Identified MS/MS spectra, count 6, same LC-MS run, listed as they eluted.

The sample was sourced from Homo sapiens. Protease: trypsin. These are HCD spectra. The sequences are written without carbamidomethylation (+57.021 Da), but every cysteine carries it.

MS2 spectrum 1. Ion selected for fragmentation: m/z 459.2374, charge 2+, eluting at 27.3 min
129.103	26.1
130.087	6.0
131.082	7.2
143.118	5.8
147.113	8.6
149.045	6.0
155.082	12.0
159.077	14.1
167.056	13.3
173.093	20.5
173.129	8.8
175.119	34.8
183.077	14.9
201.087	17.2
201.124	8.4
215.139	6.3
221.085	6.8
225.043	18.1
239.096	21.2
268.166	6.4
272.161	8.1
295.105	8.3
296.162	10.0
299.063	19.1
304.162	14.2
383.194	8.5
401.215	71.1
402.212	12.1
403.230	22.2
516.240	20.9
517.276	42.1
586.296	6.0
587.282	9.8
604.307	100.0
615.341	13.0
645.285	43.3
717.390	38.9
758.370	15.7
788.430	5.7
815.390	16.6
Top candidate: EALSNVQ(deam)R
Estimated confidence: 99%
Molecular formula: C37H64N12O15; Monoisotopic mass: 916.4614 Da; Bonds covered: 7 of 7; Protein match: Centriolar satellite-associated tubulin polyglutamylase complex regulator 1 (CSTPP1, Q9H6J7)
Identified fragments: [(175.119, "y1+ +R"), (304.162, "y2+ +Q(deam)"), (403.230, "y3+ +V"), (517.276, "y4+ +N"), (604.307, "y5+ +S"), (717.390, "y6+ +L"), (788.430, "y7+ +A"), (201.087, "b2+ +EA"), (586.296, "y5-H2O+"), (587.282, "y5-NH3+"), (183.077, "b2-H2O+"), (296.162, "b3-H2O+"), (383.194, "b4-H2O+"), (173.093, "a2+"), (173.129, "int(LS-CO)"), (201.124, "int(LS)"), (272.161, "int(ALS)")]

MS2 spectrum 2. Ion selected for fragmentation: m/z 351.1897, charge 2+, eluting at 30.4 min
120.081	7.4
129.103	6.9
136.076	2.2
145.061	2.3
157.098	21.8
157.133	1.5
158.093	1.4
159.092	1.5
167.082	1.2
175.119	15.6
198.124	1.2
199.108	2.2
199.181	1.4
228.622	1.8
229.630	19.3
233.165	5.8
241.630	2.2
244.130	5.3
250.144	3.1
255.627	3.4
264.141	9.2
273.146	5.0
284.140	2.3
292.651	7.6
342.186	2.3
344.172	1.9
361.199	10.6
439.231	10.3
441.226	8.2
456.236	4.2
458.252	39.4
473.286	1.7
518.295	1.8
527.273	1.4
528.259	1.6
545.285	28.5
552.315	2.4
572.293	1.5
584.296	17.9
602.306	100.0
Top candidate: VGSPWR
Estimated confidence: 99%
Molecular formula: C32H48N10O8; Monoisotopic mass: 700.3657 Da; Bonds covered: 5 of 5; Protein match: Centriolar satellite-associated tubulin polyglutamylase complex regulator 1 (CSTPP1, Q9H6J7)
Identified fragments: [(175.119, "y1+ +R"), (361.199, "y2+ +W"), (458.252, "y3+ +P"), (545.285, "y4+ +S"), (273.146, "y4++"), (602.306, "y5+ +G"), (157.098, "b2+ +VG"), (244.130, "b3+ +S"), (158.093, "y1-NH3+"), (344.172, "y2-NH3+"), (441.226, "y3-NH3+"), (527.273, "y4-H2O+"), (528.259, "y4-NH3+"), (264.141, "y4-H2O++"), (584.296, "y5-H2O+"), (292.651, "y5-H2O++"), (129.103, "a2+"), (342.186, "precursor-H2O++"), (145.061, "int(GS)"), (284.140, "int(PW)"), (159.092, "imm. W")]

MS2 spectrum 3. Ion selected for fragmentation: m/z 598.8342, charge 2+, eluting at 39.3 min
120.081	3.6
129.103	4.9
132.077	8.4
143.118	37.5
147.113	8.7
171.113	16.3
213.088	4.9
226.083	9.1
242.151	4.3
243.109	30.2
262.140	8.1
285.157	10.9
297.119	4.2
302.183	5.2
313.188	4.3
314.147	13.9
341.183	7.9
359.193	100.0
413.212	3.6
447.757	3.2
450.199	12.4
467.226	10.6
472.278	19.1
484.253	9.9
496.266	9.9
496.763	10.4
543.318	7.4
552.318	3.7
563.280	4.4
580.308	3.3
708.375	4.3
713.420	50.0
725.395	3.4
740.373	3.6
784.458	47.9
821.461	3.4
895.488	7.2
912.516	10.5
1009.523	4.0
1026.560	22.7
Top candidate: GINQALGALPDK
Estimated confidence: 99%
Molecular formula: C52H89N15O17; Monoisotopic mass: 1195.6561 Da; Bonds covered: 9 of 11; Protein match: Centriolar satellite-associated tubulin polyglutamylase complex regulator 1 (CSTPP1, Q9H6J7)
Identified fragments: [(147.113, "y1+ +K"), (262.140, "y2+ +D"), (359.193, "y3+ +P"), (472.278, "y4+ +L"), (543.318, "y5+ +A"), (713.420, "y7+ +LG"), (784.458, "y8+ +A"), (912.516, "y9+ +Q"), (1026.560, "y10+ +N"), (171.113, "b2+ +GI"), (285.157, "b3+ +N"), (413.212, "b4+ +Q"), (484.253, "b5+ +A"), (725.395, "b8+ +LGA"), (129.103, "y1-H2O+"), (341.183, "y3-H2O+"), (895.488, "y9-NH3+"), (447.757, "y9-H2O++"), (467.226, "b5-NH3+"), (580.308, "b6-NH3+"), (708.375, "b8-NH3+"), (821.461, "b9-NH3+"), (143.118, "a2+"), (213.088, "int(PD)"), (242.151, "int(ALG)"), (243.109, "int(NQ)"), (313.188, "int(QAL)"), (314.147, "int(NQA)")]

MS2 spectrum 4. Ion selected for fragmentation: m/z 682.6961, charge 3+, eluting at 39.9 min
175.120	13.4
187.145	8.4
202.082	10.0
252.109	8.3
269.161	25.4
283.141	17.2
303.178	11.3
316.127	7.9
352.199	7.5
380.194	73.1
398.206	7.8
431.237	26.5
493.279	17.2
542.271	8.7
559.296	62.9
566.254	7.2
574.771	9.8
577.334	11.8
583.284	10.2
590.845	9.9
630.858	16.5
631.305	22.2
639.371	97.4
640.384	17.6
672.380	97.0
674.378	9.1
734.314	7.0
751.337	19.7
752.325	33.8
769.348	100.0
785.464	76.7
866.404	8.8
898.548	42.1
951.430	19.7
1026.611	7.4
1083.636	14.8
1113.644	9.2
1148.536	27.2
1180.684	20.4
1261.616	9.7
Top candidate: SPVNGGAGEPPGQLLLQQQR
Estimated confidence: 99%
Molecular formula: C87H144N28O29; Monoisotopic mass: 2045.0654 Da; Bonds covered: 13 of 19; Protein match: Tubulin polyglutamylase complex subunit 1 (TPGS1, Q6ZTW0)
Identified fragments: [(175.120, "y1+ +R"), (303.178, "y2+ +Q"), (431.237, "y3+ +Q"), (559.296, "y4+ +Q"), (672.380, "y5+ +L"), (785.464, "y6+ +L"), (898.548, "y7+ +L"), (1026.611, "y8+ +Q"), (1083.636, "y9+ +G"), (1180.684, "y10+ +P"), (590.845, "y10++"), (639.371, "y11++ +P"), (398.206, "b4+"), (583.284, "b7+ +GGA"), (769.348, "b9+ +GE"), (866.404, "b10+ +P"), (1148.536, "b13+ +PGQ"), (1261.616, "b14+ +L"), (542.271, "y4-NH3+"), (630.858, "y11-NH3++"), (380.194, "b4-H2O+"), (566.254, "b7-NH3+"), (751.337, "b9-H2O+"), (752.325, "b9-NH3+"), (283.141, "int(PGQ)"), (493.279, "int(PPGQL)")]

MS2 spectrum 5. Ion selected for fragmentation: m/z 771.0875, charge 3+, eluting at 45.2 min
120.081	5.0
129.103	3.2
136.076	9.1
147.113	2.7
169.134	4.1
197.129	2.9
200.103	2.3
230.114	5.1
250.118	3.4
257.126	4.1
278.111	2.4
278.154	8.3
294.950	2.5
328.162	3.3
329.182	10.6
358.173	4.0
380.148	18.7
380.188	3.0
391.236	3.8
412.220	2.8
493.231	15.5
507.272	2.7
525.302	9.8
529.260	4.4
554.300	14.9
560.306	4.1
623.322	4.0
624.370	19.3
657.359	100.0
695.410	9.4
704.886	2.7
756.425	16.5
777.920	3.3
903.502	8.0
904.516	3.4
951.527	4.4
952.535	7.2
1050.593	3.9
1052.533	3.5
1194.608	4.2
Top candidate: PVSQLVAQQVTQQFVPPTQSK selected as M+1
Estimated confidence: 90%
Molecular formula: C103H168N28O32; Monoisotopic mass: 2309.2379 Da; Bonds covered: 12 of 20; Protein match: YY1-associated factor 2 (YAF2, Q8IY57)
Identified fragments: [(147.113, "y1+ +K"), (560.306, "y5+"), (657.359, "y6+ +P"), (329.182, "y6++"), (756.425, "y7+ +V"), (903.502, "y8+ +F"), (197.129, "b2+ +PV"), (412.220, "b4+ +SQ"), (525.302, "b5+ +L"), (624.370, "b6+ +V"), (695.410, "b7+ +A"), (951.527, "b9+ +QQ"), (1050.593, "b10+ +V"), (129.103, "y1-H2O+"), (507.272, "y9-H2O++"), (169.134, "a2+"), (200.103, "int(AQ)"), (230.114, "int(TQ)"), (257.126, "int(QQ)"), (328.162, "int(AQQ)"), (358.173, "int(TQQ)"), (120.081, "imm. F"), (952.535, "b9+ isotope")]

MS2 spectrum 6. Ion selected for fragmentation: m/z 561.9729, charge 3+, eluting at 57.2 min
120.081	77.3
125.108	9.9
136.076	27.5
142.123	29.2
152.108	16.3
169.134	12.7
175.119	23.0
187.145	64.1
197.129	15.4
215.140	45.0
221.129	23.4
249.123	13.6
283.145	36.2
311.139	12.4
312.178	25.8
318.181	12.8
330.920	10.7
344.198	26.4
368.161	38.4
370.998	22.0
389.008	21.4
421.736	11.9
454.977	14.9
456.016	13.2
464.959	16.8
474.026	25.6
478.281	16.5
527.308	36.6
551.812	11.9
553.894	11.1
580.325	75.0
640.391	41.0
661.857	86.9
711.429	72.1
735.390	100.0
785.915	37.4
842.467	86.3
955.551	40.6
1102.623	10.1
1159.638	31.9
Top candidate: LTFYGFLMALSKHR
Estimated confidence: 99%
Molecular formula: C80H122N20O18S; Monoisotopic mass: 1682.8967 Da; Bonds covered: 12 of 13; Protein match: Centriolar satellite-associated tubulin polyglutamylase complex regulator 1 (CSTPP1, Q9H6J7)
Identified fragments: [(175.119, "y1+ +R"), (312.178, "y2+ +H"), (527.308, "y4+ +SK"), (640.391, "y5+ +L"), (711.429, "y6+ +A"), (842.467, "y7+ +M"), (421.736, "y7++"), (955.551, "y8+ +L"), (478.281, "y8++"), (1102.623, "y9+ +F"), (551.812, "y9++"), (1159.638, "y10+ +G"), (580.325, "y10++"), (661.857, "y11++ +Y"), (735.390, "y12++ +F"), (785.915, "y13++ +T"), (215.140, "b2+ +LT"), (197.129, "b2-H2O+"), (344.198, "b3-H2O+"), (187.145, "a2+"), (221.129, "int(TF-CO)"), (249.123, "int(TF)"), (283.145, "int(FY-CO)"), (311.139, "int(FY)"), (318.181, "int(GFL)"), (368.161, "int(FYG)"), (120.081, "imm. F"), (136.076, "imm. Y")]